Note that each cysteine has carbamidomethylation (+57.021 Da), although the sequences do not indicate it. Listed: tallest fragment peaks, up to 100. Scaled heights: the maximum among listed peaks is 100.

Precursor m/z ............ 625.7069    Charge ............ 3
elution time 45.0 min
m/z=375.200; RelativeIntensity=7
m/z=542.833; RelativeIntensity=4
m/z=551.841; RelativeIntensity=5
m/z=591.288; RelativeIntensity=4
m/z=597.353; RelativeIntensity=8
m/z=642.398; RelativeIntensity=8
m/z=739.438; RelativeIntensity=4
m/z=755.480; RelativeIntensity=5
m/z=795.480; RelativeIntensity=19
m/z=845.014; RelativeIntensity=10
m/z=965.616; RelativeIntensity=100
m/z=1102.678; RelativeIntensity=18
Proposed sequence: WVLFNLHPLLSIGLPR [90%]
Formula: C92H143N23O19 | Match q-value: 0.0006 | Neutral mass: 1874.099 Da
Fragment annotation: {"642.40": "y6", "755.48": "y7", "965.62": "y9", "1102.68": "y10", "551.84": "y10(2+)", "795.48": "y14(2+)", "845.01": "y15(2+)", "542.83": "y10-H2O(2+)"}

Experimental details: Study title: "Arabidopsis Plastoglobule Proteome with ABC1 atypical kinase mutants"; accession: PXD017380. Organism(s): Arabidopsis thaliana. Sample details: strain: Col-0; time: 2.5 weeks growth; medium: soil, 16 hour photoperiod. The proteins were cleaved with trypsin. Tandem mass spectra were obtained on Q Exactive.